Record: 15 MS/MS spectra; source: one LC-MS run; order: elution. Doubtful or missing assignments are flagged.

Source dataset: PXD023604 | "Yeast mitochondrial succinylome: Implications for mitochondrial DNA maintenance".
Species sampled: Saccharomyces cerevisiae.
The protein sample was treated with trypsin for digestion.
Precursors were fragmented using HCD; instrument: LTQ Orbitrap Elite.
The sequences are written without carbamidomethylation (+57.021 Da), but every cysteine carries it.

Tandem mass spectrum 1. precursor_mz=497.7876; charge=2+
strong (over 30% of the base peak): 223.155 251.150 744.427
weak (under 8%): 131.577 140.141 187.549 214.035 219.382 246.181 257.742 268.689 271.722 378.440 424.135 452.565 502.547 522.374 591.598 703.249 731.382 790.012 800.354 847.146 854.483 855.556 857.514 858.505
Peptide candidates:
* HIPTNSVVK (prob. 0.35)
Measured neutral mass: 993.561 Da
Explained peaks: 246.181 y2; 744.427 y7; 857.514 y8; 251.150 b2; 731.382 b7-H2O; 223.155 a2

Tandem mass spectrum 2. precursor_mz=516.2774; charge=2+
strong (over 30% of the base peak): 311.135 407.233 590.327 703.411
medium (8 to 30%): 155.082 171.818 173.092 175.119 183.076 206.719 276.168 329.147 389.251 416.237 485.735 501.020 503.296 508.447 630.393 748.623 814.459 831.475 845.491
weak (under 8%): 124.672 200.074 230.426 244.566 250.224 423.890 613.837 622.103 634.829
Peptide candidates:
* EAQLSNITR (prob. 0.99)
Matched intensity: 72% | Measured neutral mass: 1030.540 Da
Explained peaks: 175.119 y1; 276.168 y2; 389.251 y3; 503.296 y4; 590.327 y5; 703.411 y6; 831.475 y7; 416.237 y7++; 329.147 b3; 407.233 y7-H2O++; 183.076 b2-H2O; 311.135 b3-H2O; 173.092 a2

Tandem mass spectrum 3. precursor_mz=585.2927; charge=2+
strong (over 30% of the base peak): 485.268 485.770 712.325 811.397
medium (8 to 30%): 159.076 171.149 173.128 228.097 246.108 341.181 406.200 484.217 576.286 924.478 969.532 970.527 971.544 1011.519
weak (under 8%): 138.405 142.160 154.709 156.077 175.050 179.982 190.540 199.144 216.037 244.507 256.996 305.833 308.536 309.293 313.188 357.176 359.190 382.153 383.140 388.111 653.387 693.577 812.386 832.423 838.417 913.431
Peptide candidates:
* SASIVK[+100.0160]DAAAH (prob. 0.90)
Matched intensity: 38% | Measured neutral mass: 1168.571 Da
Explained peaks: 156.077 y1; 484.217 y5; 712.325 y6; 811.397 y7; 406.200 y7++; 924.478 y8; 1011.519 y9; 159.076 b2; 246.108 b3; 359.190 b4; 228.097 b3-H2O; 341.181 b4-H2O; 576.286 p-H2O++

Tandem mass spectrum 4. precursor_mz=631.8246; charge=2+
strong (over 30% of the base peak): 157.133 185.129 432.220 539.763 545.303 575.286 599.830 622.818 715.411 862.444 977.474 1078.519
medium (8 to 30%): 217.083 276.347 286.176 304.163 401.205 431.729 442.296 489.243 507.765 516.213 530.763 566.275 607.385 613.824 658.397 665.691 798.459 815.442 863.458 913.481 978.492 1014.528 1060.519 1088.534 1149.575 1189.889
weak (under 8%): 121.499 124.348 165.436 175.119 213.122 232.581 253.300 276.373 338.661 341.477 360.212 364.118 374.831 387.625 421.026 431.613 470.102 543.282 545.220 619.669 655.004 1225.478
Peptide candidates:
* LATDM[+15.9949]GLLQER (prob. 0.99)
Matched intensity: 79% | Measured neutral mass: 1261.635 Da
Explained peaks: 175.119 y1; 304.163 y2; 432.220 y3; 545.303 y4; 658.397 y5; 715.411 y6; 862.444 y7; 431.729 y7++; 977.474 y8; 489.243 y8++; 1078.519 y9; 539.763 y9++; 1149.575 y10; 575.286 y10++; 185.129 b2; 286.176 b3; 401.205 b4; 1088.534 b10; 913.481 y8-CH4SO; 1014.528 y9-CH4SO; 1060.519 y9-H2O; 507.765 y9-CH4SO++; 530.763 y9-H2O++; 543.282 y10-CH4SO++; 566.275 y10-H2O++; 157.133 a2; 599.830 p-CH4SO++; 622.818 p-H2O++; 217.083 internal TD; 364.118 internal TDM[+15.9949]

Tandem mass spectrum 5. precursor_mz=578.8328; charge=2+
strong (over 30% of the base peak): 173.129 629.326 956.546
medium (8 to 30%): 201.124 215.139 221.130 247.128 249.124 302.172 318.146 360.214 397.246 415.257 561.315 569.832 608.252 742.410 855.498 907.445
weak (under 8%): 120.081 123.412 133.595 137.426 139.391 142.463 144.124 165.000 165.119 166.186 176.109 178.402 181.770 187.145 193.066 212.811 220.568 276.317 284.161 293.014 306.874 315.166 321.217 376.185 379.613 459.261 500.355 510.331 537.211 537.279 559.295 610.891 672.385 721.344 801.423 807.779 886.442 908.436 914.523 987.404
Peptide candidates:
* TVTLIPGDGVGK (prob. 0.85)
Matched intensity: 56% | Measured neutral mass: 1155.651 Da
Explained peaks: 629.326 y7; 315.166 y7++; 742.410 y8; 855.498 y9; 956.546 y10; 201.124 b2; 302.172 b3; 415.257 b4; 284.161 b3-H2O; 397.246 b4-H2O; 510.331 b5-H2O; 173.129 a2; 569.832 p-H2O++; 187.145 internal TL-CO; 215.139 internal TL

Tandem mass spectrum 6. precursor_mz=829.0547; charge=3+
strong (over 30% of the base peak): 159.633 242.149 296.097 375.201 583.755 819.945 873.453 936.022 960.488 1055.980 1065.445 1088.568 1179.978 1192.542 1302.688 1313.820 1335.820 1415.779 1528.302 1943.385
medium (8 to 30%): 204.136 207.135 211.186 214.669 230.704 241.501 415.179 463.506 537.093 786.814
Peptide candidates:
* EKGWFGYNK[+100.0160]GEQSEQQIAER with an M+1 precursor (prob. 0.25)
* EK[+100.0160]GWFGYNKGEQSEQQIAER with an M+1 precursor (prob. 0.15)
Measured neutral mass: 2484.142 Da (M+1 peak)
Explained peaks for the first candidate: 375.201 y3; 873.453 y7; 960.488 y8; 1192.542 b9-H2O; 415.179 internal K[+100.0160]GE

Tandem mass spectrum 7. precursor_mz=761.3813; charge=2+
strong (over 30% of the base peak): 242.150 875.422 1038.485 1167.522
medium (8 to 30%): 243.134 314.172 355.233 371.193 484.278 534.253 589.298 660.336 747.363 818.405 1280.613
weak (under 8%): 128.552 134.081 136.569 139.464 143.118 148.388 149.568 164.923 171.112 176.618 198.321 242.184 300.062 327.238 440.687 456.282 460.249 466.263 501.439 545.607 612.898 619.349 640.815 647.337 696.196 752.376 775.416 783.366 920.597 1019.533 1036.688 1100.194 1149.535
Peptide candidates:
* GLALEYGASAEDVAR (prob. 0.99)
Matched intensity: 81% | Measured neutral mass: 1520.748 Da
Explained peaks: 460.249 y4; 589.298 y5; 660.336 y6; 747.363 y7; 818.405 y8; 875.422 y9; 1038.485 y10; 1167.522 y11; 1280.613 y12; 640.815 y12++; 171.112 b2; 242.150 b3; 355.233 b4; 484.278 b5; 647.337 b6; 1149.535 y11-H2O; 466.263 b5-H2O; 143.118 a2; 327.238 a4; 456.282 a5; 619.349 a6; 752.376 p-H2O++; 243.134 internal LE; 314.172 internal ALE

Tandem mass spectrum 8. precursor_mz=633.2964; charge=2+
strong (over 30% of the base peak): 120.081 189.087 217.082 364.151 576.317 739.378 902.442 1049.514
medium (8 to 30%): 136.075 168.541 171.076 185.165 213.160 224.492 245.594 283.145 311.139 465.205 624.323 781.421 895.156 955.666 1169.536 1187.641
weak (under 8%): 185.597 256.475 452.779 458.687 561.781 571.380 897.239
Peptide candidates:
* SEFYYGFAGPK (prob. 0.85)
Matched intensity: 76% | Measured neutral mass: 1264.578 Da
Explained peaks: 576.317 y6; 739.378 y7; 902.442 y8; 1049.514 y9; 217.082 b2; 364.151 b3; 189.087 a2; 283.145 internal FY-CO; 311.139 internal FY; 120.081 imm(F); 136.075 imm(Y)

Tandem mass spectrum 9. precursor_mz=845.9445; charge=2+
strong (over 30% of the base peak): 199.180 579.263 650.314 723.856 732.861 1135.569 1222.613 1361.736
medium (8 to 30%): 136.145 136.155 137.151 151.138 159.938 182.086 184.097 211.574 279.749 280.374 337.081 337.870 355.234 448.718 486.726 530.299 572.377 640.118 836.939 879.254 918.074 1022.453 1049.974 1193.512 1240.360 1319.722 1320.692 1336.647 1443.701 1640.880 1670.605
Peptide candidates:
* ILQNSPQFIAYDGPK (prob. 0.90)
Matched intensity: 34% | Measured neutral mass: 1689.874 Da
Explained peaks: 650.314 y6; 1135.569 y10; 1222.613 y11; 1336.647 y12; 732.861 y13++; 355.234 b3; 723.856 y13-H2O++; 199.180 a2; 836.939 p-H2O++

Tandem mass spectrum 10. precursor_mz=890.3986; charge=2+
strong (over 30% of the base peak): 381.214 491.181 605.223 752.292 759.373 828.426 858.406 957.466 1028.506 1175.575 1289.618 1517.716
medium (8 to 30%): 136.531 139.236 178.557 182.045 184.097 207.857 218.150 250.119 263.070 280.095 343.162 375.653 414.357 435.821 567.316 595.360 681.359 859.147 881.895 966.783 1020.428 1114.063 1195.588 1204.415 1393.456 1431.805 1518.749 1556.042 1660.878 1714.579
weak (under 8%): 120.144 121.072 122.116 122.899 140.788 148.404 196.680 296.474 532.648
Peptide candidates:
* DM[+15.9949]K[+100.0160]NFAEFNSVYAK (prob. 0.90)
Matched intensity: 71% | Measured neutral mass: 1778.783 Da
Explained peaks: 218.150 y2; 381.214 y3; 567.316 y5; 681.359 y6; 828.426 y7; 957.466 y8; 1028.506 y9; 1175.575 y10; 1289.618 y11; 1517.716 y12; 759.373 y12++; 263.070 b2; 491.181 b3; 605.223 b4; 752.292 b5; 858.406 p-CH4SO++; 881.895 p-NH3++; 343.162 internal K[+100.0160]N

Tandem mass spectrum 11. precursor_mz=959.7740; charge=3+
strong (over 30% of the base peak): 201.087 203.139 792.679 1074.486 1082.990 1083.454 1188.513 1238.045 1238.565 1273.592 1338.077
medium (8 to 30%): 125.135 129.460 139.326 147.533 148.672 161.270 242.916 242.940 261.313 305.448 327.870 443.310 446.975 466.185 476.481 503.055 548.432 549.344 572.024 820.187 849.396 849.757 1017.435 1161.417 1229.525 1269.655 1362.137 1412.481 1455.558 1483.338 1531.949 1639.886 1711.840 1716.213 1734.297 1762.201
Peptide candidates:
* TVEEDHPIPEDVHENYENK[+100.0160]VAELA (prob. 0.40)
Measured neutral mass: 2876.300 Da
Explained peaks: 203.139 y2; 1017.435 b17++; 1188.513 b19++; 1238.045 b20++; 1338.077 b22++; 1229.525 b20-NH3++

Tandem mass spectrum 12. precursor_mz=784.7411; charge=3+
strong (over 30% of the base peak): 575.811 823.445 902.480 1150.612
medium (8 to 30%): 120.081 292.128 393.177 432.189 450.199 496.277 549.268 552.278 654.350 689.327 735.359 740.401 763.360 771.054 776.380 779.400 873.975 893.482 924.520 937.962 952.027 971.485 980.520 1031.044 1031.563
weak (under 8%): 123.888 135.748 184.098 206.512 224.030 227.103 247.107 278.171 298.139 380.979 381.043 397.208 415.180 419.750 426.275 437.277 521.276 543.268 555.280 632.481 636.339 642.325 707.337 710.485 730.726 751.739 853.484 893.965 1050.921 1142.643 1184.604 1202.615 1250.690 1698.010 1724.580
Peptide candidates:
* SGFTGVGTPK[+100.0160]AVPEALIDHVEK (prob. 0.90)
Matched intensity: 69% | Measured neutral mass: 2351.201 Da
Explained peaks: 740.401 y6; 853.484 y7; 924.520 y8; 1150.612 y10; 575.811 y10++; 823.445 y14++; 873.975 y15++; 902.480 y16++; 952.027 y17++; 980.520 y18++; 1031.044 y19++; 292.128 b3; 393.177 b4; 450.199 b5; 549.268 b6; 707.337 b8; 552.278 b11++; 1202.615 b12; 893.482 y16-H2O++; 893.965 y16-NH3++; 432.189 b5-H2O; 689.327 b8-H2O; 543.268 b11-H2O++; 1184.604 b12-H2O; 521.276 a6; 227.103 internal PE; 298.139 internal PEA; 397.208 internal PK[+100.0160]A; 496.277 internal PK[+100.0160]AV; 120.081 imm(F)

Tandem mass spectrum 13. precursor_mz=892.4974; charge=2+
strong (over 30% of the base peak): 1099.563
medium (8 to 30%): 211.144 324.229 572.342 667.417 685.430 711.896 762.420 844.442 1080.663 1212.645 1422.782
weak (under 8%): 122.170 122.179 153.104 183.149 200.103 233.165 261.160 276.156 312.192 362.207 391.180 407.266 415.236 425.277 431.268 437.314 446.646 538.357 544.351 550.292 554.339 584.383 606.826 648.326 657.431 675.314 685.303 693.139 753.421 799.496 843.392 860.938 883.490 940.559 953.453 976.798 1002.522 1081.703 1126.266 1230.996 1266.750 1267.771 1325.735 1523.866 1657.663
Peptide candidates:
* LFTPLLPSAPVGTVDEK (prob. 0.99)
Matched intensity: 84% | Measured neutral mass: 1782.980 Da
Explained peaks: 276.156 y2; 391.180 y3; 648.326 y6; 844.442 y8; 1002.522 y10; 1099.563 y11; 550.292 y11++; 1212.645 y12; 606.826 y12++; 1325.735 y13; 1422.782 y14; 711.896 y14++; 762.420 y15++; 261.160 b2; 362.207 b3; 572.342 b5; 685.430 b6; 940.559 b9; 753.421 y15-H2O++; 554.339 b5-H2O; 667.417 b6-H2O; 233.165 a2; 544.351 a5; 657.431 a6; 883.490 p-H2O++; 183.149 internal PL-CO; 211.144 internal PL; 312.192 internal TPL; 324.229 internal PLL; 425.277 internal TPLL

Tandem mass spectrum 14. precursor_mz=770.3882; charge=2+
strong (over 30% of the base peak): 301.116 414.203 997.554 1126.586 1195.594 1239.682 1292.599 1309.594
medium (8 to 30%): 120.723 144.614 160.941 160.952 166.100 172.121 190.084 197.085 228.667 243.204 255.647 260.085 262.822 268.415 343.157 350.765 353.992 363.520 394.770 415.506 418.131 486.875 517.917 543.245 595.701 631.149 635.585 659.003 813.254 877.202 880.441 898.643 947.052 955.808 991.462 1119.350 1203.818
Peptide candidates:
* DGQLETFKEFGGIV (prob. 0.65)
Measured neutral mass: 1538.762 Da
Explained peaks: 997.554 y9; 1126.586 y10; 1239.682 y11; 301.116 b3; 414.203 b4; 543.245 b5; 1195.594 b10; 1309.594 b12; 1292.599 b12-NH3

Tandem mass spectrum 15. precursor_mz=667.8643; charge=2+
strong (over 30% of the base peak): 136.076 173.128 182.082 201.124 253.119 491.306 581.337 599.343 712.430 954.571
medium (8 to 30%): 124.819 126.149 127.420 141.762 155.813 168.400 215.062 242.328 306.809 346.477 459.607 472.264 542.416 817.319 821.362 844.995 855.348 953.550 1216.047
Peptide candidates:
* TVIGEVLLEQAY (prob. 0.90)
Matched intensity: 46% | Measured neutral mass: 1333.714 Da
Explained peaks: 182.082 y1; 253.119 y2; 201.124 b2; 599.343 b6; 712.430 b7; 581.337 b6-H2O; 173.128 a2; 136.076 imm(Y)